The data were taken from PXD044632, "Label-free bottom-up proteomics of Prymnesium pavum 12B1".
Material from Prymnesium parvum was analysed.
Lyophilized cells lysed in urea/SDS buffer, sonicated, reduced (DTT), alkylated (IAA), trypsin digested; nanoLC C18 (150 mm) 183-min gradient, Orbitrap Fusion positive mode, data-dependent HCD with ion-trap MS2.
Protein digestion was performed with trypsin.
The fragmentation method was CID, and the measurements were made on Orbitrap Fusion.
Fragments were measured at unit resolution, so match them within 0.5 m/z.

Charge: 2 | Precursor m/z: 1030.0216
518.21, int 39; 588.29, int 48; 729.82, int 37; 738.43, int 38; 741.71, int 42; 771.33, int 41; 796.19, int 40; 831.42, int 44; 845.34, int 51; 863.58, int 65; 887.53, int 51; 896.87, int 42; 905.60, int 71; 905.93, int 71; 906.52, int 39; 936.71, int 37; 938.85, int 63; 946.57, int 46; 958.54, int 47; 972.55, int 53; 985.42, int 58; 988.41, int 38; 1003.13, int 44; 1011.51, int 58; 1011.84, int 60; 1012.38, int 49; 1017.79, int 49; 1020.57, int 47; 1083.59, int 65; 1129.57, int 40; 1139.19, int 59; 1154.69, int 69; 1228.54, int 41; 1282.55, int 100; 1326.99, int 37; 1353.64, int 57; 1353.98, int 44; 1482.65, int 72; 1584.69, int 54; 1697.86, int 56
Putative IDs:
1) GYLGSVEAGAAHDATAIIASGK	0.99
Modifications: none
Formula: C89H143N25O31
Error: -4.6 ppm
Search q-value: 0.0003
Protein: S-formylglutathione hydrolase (AB1Y20_017580, A0AB34JN16)
Location: 930-951
Fragment assignments:
518.21, int 39 [?]; 588.29, int 48 [y6]; 729.82, int 37 [?]; 738.43, int 38 [?]; 741.71, int 42 [?]; 771.33, int 41 [?]; 796.19, int 40 [?]; 831.42, int 44 [y9]; 845.34, int 51 [?]; 863.58, int 65 [y19^2]; 887.53, int 51 [?]; 896.87, int 42 [?]; 905.60, int 71 [b10]; 905.93, int 71 [?]; 906.52, int 39 [?]; 936.71, int 37 [?]; 938.85, int 63 [?]; 946.57, int 46 [y10]; 958.54, int 47 [?]; 972.55, int 53 [?]; 985.42, int 58 [?]; 988.41, int 38 [?]; 1003.13, int 44 [?]; 1011.51, int 58 [?]; 1011.84, int 60 [?]; 1012.38, int 49 [?]; 1017.79, int 49 [?]; 1020.57, int 47 [?]; 1083.59, int 65 [y11]; 1129.57, int 40 [?]; 1139.19, int 59 [?]; 1154.69, int 69 [y12]; 1228.54, int 41 [b13]; 1282.55, int 100 [y14]; 1326.99, int 37 [?]; 1353.64, int 57 [y15]; 1353.98, int 44 [?]; 1482.65, int 72 [y16]; 1584.69, int 54 [b17]; 1697.86, int 56 [b18]